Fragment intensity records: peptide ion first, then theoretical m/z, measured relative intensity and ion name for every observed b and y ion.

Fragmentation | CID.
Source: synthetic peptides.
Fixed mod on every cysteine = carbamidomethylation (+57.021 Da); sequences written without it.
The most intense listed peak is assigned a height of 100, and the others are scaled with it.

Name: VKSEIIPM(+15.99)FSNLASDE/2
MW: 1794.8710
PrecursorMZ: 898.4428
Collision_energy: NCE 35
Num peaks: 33
263.087 1 y2
315.203 1 b3
350.119 1 y3
421.157 1 y4
444.245 1 b4
531.289 1 b9++
534.241 1 y5
557.329 5 b5
631.826 1 b11++
648.284 1 y6
670.413 60 b6
688.368 1 b12++
723.887 2 b13++
735.316 3 y7
767.403 5 b14++
767.466 5 b7
824.916 8 b15++
848.909 1 y15++
882.384 3 y8
914.502 3 b8
1029.419 1 y9
1061.570 4 b9
1126.472 100 y10
1148.602 2 b10
1239.556 10 y11
1262.645 2 b11
1352.640 1 y12
1375.729 4 b12
1446.766 4 b13
1481.683 1 y13
1533.798 1 b14
1568.715 1 y14
1696.810 1 y15

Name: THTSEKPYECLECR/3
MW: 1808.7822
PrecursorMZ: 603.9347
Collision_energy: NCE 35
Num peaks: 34
175.119 1 y1
232.600 1 y3++
239.114 23 b2
289.142 1 y4++
335.150 11 y2
340.162 3 b3
342.669 1 b6++
369.157 1 y5++
391.196 1 b7++
427.194 1 b4
433.678 1 y6++
464.192 6 y3
472.727 1 b8++
537.249 2 b9++
556.236 2 b5
617.264 1 b10++
627.784 7 y9++
673.806 2 b11++
684.331 2 b6
692.305 2 y10++
735.821 34 y11++
737.307 14 y5
738.327 8 b12++
781.384 1 b7
786.345 100 y12++
854.875 1 y13++
866.349 4 y6
944.447 1 b8
1029.413 1 y7
1073.490 1 b9
1126.466 9 y8
1254.561 1 y9
1383.603 1 y10
1470.635 1 y11

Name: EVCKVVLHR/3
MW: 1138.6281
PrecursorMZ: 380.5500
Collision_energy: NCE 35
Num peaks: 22
156.593 3 y2++
175.119 9 y1
213.135 18 y3++
229.118 3 b2
262.669 12 y4++
308.660 2 b5++
312.178 39 y2
312.203 39 y5++
358.194 8 b6++
376.250 4 y6++
389.149 1 b3
414.736 4 b7++
425.262 100 y3
456.266 39 y7++
483.266 4 b8++
505.800 2 y8++
517.244 2 b4
524.330 23 y4
616.312 4 b5
623.399 1 y5
715.381 2 b6
828.465 1 b7

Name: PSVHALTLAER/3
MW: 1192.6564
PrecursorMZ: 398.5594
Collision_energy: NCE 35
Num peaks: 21
152.584 1 y2++
246.632 1 b5++
303.174 57 b6++
304.162 18 y2
375.199 85 y3
387.229 16 y7++
421.219 29 b4
445.758 4 b9++
488.283 57 y4
492.257 43 b5
505.293 6 y9++
510.280 2 b10++
548.809 20 y10++
589.330 100 y5
605.341 12 b6
702.414 11 y6
706.388 9 b7
773.452 4 y7
819.472 1 b8
890.509 1 b9
910.510 1 y8

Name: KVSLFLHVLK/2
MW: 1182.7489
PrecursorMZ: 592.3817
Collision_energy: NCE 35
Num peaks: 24
228.171 8 b2
260.197 11 y2
288.181 4 b5++
305.208 4 y5++
315.203 3 b3
359.265 8 y3
413.253 15 b7++
428.287 7 b4
435.284 4 y7++
462.787 21 b8++
478.800 10 y8++
496.324 23 y4
519.329 20 b9++
528.334 42 y9++
575.355 35 b5
609.408 16 y5
688.439 11 b6
756.477 36 y6
825.498 14 b7
869.561 18 y7
924.567 30 b8
956.593 100 y8
1037.651 35 b9
1055.661 55 y9

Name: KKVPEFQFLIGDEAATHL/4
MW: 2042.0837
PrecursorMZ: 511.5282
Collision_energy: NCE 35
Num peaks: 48
151.778 1 b4+++
221.126 2 y4++
227.163 1 b4++
243.815 1 b6+++
256.645 8 y5++
257.197 2 b2
269.161 10 y2
286.501 3 b7+++
291.684 1 b5++
321.166 5 y6++
356.266 2 b3
365.218 1 b6++
370.208 29 y3
373.218 8 b9+++
378.680 3 y7++
407.190 5 y8++
410.913 15 b10+++
429.248 2 b7++
429.920 10 b11+++
441.246 80 y4
453.318 2 b4
463.733 7 y9++
468.262 11 b12+++
502.782 32 b8++
512.283 1 y5
520.275 3 y10++
559.324 63 b9++
582.361 1 b5
592.317 8 b16+++
615.866 89 b10++
638.004 48 b17+++
641.325 7 y6
644.377 33 b11++
701.890 68 b12++
729.429 1 b6
731.372 1 y13++
756.352 4 y7
766.411 100 b13++
795.894 6 y14++
801.930 18 b14++
813.374 6 y8
837.448 2 b15++
844.420 1 y15++
857.488 1 b7
887.972 1 b16++
926.458 2 y9
1004.556 1 b8
1117.641 1 b9

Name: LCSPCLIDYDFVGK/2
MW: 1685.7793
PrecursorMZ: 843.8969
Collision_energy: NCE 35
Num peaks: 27
274.122 11 b2
303.203 5 y3
361.154 15 b3
450.271 12 y4
458.207 3 b4
535.282 1 y9++
565.298 11 y5
615.297 4 y10++
618.237 4 b5
663.824 42 y11++
707.340 72 y12++
728.361 29 y6
731.321 13 b6
787.355 14 y13++
844.406 1 b7
956.472 38 y8
959.432 11 b8
1069.556 22 y9
1122.496 5 b9
1229.587 8 y10
1237.523 6 b10
1326.640 100 y11
1384.591 4 b11
1413.672 80 y12
1483.660 12 b12
1540.681 2 b13
1573.703 1 y13

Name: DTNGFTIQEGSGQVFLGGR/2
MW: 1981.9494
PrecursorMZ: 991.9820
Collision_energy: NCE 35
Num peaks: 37
289.162 11 y3
331.125 1 b3
388.146 3 b4
402.246 23 y4
489.262 6 y10++
535.215 9 b5
549.314 76 y5
636.262 7 b6
648.383 34 y6
724.878 2 y14++
749.346 21 b7
776.441 18 y7
798.412 4 y15++
826.923 21 y16++
833.463 43 y8
877.405 16 b8
883.945 14 y17++
920.495 27 y9
934.469 19 y18++
977.516 72 y10
1006.448 12 b9
1063.469 11 b10
1106.559 52 y11
1150.501 17 b11
1207.523 5 b12
1234.617 100 y12
1335.581 15 b13
1347.702 23 y13
1434.650 36 b14
1448.749 32 y14
1581.718 13 b15
1595.818 2 y15
1652.839 3 y16
1694.802 21 b16
1751.823 4 b17
1766.882 1 y17
1808.845 4 b18

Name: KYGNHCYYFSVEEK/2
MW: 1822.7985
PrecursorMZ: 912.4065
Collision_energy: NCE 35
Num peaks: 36
276.155 5 y2
292.166 1 b2
349.187 1 b3
405.198 6 y3
451.219 1 y7++
462.195 1 b7++
463.230 3 b4
504.266 5 y4
543.727 1 b8++
591.298 19 y5
600.289 9 b5
617.261 4 b9++
660.777 5 b10++
681.295 7 y10++
710.311 6 b11++
738.317 22 y11++
738.367 22 y6
760.320 10 b6
766.827 21 y12++
774.832 21 b12++
839.354 43 b13++
848.359 100 y13++
901.430 14 y7
923.383 6 b7
1064.494 18 y8
1086.446 17 b8
1224.524 29 y9
1233.515 23 b9
1320.547 8 b10
1361.583 13 y10
1419.615 21 b11
1475.626 3 y11
1532.647 11 y12
1548.658 27 b12
1677.700 5 b13
1695.711 3 y13

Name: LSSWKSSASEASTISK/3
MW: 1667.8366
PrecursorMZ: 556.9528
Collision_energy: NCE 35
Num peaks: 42
174.118 1 y3++
201.123 12 b2
234.145 5 y2
268.158 2 y5++
288.155 12 b3
345.184 8 b6++
347.229 6 y3
368.198 2 y7++
411.714 15 y8++
424.219 3 b8++
447.232 4 y9++
448.277 9 y4
467.735 6 b9++
474.235 17 b4
532.256 31 b10++
534.264 6 y11++
535.309 64 y5
567.775 8 b11++
598.312 7 y12++
602.330 9 b5
606.346 40 y6
611.291 4 b12++
661.815 7 b13++
689.362 7 b6
691.352 24 y13++
718.357 4 b14++
734.868 100 y14++
735.388 76 y7
761.873 9 b15++
776.394 5 b7
778.384 52 y15++
822.420 11 y8
847.431 14 b8
893.457 1 y9
934.463 4 b9
980.490 1 y10
1063.505 1 b10
1067.521 1 y11
1134.543 1 b11
1195.616 2 y12
1221.575 1 b12
1322.622 1 b13

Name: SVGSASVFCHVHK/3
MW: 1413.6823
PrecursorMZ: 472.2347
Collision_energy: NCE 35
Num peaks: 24
147.113 1 y1
187.108 6 b2
192.124 1 y3++
244.129 1 b3
284.172 1 y2
331.161 1 b4
383.240 1 y3
402.198 1 b5
414.203 1 y6++
463.737 1 y7++
489.230 1 b6
507.253 1 y8++
520.299 1 y4
542.771 1 y9++
566.266 1 b11++
586.287 2 y10++
614.798 100 y11++
634.796 1 b12++
664.332 1 y12++
680.330 1 y5
735.367 1 b8
827.398 1 y6
1084.536 1 y9
1131.525 1 b11

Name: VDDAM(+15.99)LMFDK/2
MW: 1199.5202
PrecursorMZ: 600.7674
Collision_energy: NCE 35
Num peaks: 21
215.103 22 b2
262.140 19 y2
327.170 3 y5++
330.130 23 b3
400.688 2 y6++
401.167 9 b4
409.208 90 y3
436.206 5 y7++
493.720 15 y8++
540.249 63 y4
548.202 25 b5
551.233 10 y9++
653.333 69 y5
661.286 26 b6
792.327 39 b7
800.368 51 y6
871.405 35 y7
939.395 18 b8
986.432 100 y8
1054.422 19 b9
1101.459 34 y9

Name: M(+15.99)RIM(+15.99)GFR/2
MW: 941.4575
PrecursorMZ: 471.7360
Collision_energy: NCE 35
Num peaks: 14
175.119 77 y1
304.144 20 b2
311.146 2 b5++
320.168 3 y5++
322.187 11 y2
379.209 30 y3
384.680 17 b6++
398.218 67 y6++
526.244 22 y4
564.263 10 b4
621.285 13 b5
639.328 35 y5
768.353 100 b6
795.429 6 y6

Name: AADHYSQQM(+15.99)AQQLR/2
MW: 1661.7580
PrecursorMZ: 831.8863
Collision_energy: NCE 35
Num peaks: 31
288.203 6 y2
395.167 21 b4
416.262 24 y3
451.194 1 b8++
524.711 1 b9++
544.320 22 y4
553.275 1 y9++
558.231 45 b5
560.230 1 b10++
615.357 26 y5
624.259 2 b11++
634.806 1 y10++
645.263 19 b6
688.288 1 b12++
703.336 81 y11++
760.849 20 y12++
762.393 18 y6
773.321 24 b7
796.368 12 y13++
890.451 23 y7
901.380 16 b8
1018.510 26 y8
1048.415 16 b9
1105.542 100 y9
1119.452 10 b10
1247.511 14 b11
1268.605 45 y10
1375.570 7 b12
1405.664 2 y11
1488.654 14 b13
1520.691 1 y12